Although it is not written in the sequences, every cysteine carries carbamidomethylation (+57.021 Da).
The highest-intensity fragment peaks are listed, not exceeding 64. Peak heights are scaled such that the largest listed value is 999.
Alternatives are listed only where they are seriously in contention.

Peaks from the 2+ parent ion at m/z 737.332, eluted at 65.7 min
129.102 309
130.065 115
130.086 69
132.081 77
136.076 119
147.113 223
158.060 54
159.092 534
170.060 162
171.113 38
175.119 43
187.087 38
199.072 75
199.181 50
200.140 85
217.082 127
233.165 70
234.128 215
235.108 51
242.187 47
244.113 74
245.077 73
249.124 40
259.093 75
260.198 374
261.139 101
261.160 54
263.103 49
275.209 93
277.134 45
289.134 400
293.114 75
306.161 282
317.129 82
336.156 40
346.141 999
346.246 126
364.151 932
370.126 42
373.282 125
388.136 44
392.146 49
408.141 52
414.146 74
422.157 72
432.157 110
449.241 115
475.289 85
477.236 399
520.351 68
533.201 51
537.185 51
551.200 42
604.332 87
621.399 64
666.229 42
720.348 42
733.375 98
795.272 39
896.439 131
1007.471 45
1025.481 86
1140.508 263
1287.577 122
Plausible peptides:
  WFDEYEEEAKK [0.99]
Mods: none
Formula: C68H92N14O23
Calculated monoisotopic mass: 1472.6460 Da
Intensity explained: 34%
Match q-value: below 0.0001
Protein's organism: Fusobacterium nucleatum
Precursor neutral mass: 1472.649 Da
Residues the ladder does not order: none
Labelled peaks:
- 129.102: y1-H2O
- 130.086: y1-NH3
- 136.076: immonium Y
- 147.113: y1
- 159.092: immonium W
- 275.209: y2
- 306.161: a2
- 346.246: y3
- 370.126: internal EEE-H2O
- 388.136: internal EEE
- 392.146: internal FDE
- 408.141: internal DEY
- 422.157: internal EYE
- 475.289: y4
- 537.185: internal DEYE
- 551.200: internal EYEE
- 604.332: y5
- 733.375: y6
- 896.439: y7
- 1007.471: y8-H2O
- 1025.481: y8
- 1140.508: y9
- 1287.577: y10

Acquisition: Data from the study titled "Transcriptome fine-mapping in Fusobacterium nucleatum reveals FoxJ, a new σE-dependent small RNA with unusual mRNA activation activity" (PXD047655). The sample was taken from Fusobacterium nucleatum subsp. nucleatum ATCC 23726. Protease used: trypsin. MS/MS on Orbitrap Fusion, fragmentation by HCD.